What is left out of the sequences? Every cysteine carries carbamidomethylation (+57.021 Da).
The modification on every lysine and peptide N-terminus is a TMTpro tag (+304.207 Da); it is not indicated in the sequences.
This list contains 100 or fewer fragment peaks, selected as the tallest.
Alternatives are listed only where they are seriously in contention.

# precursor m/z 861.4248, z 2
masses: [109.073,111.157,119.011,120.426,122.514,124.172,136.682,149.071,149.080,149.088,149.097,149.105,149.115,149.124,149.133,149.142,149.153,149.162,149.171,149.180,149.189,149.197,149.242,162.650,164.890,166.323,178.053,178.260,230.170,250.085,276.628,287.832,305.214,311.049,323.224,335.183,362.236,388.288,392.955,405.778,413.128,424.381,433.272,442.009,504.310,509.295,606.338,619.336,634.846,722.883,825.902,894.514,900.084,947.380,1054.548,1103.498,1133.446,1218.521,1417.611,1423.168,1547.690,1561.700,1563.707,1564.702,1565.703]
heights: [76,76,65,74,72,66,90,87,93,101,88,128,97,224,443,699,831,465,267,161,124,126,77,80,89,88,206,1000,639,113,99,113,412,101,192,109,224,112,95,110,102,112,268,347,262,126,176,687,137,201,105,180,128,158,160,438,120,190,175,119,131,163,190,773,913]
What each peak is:
250.09  y2 +CA
1103.50  y6
1218.52  y7 +D
362.24  b1 +G
433.27  b2 +A
504.31  b3 +A
619.34  b4 +D
606.34  b6 2+ +KC
305.21  intact tag
Best hit: GAADKCTCCA [probable, 90%]
Molecular formula: C56[13C]14H118N16[15N]4O23S3
Calculated monoisotopic mass: 1720.8192 Da
Error: +9.2 ppm
Bond coverage: 6 of 9
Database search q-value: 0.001
From protein: Metallothionein-1 (Mt1, P02802)
Residues: 52-61

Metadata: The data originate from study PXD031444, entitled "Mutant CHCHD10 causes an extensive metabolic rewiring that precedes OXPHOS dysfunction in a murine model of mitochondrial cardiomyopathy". Source species: Mus musculus. Conditions of this sample: material: heart. Digestion: trypsin. The instrument in this experiment was Orbitrap Fusion Lumos; ions were fragmented by HCD.